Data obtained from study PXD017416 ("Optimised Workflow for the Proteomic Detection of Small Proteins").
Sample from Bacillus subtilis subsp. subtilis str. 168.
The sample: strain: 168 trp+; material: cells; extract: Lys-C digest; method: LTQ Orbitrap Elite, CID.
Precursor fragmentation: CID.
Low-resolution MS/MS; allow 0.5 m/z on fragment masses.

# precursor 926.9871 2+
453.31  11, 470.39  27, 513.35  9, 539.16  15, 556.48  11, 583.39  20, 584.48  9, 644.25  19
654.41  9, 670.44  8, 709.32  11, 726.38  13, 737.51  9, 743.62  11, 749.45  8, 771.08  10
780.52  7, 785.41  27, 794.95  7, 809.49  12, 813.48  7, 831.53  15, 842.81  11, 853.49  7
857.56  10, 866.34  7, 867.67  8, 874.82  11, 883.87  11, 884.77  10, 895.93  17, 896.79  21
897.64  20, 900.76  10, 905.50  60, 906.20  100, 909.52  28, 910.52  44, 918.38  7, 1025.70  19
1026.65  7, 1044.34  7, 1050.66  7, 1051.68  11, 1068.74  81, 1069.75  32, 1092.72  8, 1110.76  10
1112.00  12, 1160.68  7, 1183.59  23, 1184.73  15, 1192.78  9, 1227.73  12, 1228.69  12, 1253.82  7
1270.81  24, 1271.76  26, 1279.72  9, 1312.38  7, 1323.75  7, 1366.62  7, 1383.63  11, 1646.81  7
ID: LNELLSDPEVVNDPK(carb)K - 0.90
Monoisotopic mass: 1851.9578 Da; Bond coverage: 8 of 15; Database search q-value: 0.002; Protein match: Peptide chain release factor 1 (prfA, P45872); Residues: 15-30; Protein's organism: Bacillus subtilis; Observed mass: 1851.960 Da
Assigned peaks:
b4-NH3+	453.31
b4+	470.39
y4-NH3+	513.35
b5+	583.39
b5+ 13C	584.48
y5+	644.25
b6+	670.44
y6-NH3+	726.38
y6+	743.62
b7+	785.41
y14++	813.48
y9-H2O+	1050.66
y9-NH3+	1051.68
y9+	1068.74
y9+ 13C	1069.75
b10-H2O+	1092.72
b10+	1110.76
y10+	1183.59
y10+ 13C	1184.73
b11-NH3+	1192.78
y11-NH3+	1253.82
y11+	1270.81
b12+	1323.75
y12-NH3+	1366.62
y12+	1383.63